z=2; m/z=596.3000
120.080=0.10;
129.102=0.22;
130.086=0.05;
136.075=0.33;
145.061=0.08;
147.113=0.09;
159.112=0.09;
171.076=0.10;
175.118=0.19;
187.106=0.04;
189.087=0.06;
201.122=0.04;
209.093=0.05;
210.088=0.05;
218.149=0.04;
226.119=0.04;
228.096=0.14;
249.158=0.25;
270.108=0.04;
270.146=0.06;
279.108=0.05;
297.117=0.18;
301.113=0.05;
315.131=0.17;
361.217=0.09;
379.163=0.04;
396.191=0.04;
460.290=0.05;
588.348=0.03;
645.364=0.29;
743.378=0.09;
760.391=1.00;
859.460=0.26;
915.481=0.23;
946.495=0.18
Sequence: GSTSVN[+0.9840]GQVSVR
Match confidence: almost certain
Modifications: deamidation on N6 | Formula: C47H82N16O20 | Calculated mass: 1190.5891 Da | Cleavages seen: 9 of 11 | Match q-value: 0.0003 | Protein match: Laminin subunit alpha-5 (Lama5, F1MAN8) | Observed mass: 1190.585 Da
Peak assignments:
b2: 145.061
int. SV-CO: 159.112
int. ST-H2O: 171.076
y1: 175.118
int. SV: 187.106
int. ST: 189.087
b3-H2O: 228.096
int. N[+0.9840]GQ: 301.113
b4-H2O: 315.131
y3: 361.217
y4: 460.290
y5: 588.348
y6: 645.364
y7-NH3: 743.378
y7: 760.391
y8: 859.460
y9: 946.495

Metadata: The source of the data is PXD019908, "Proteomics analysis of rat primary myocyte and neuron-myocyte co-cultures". Sample source (organism): Rattus norvegicus. The sample was digested using trypsin. MS/MS acquired on Q Exactive.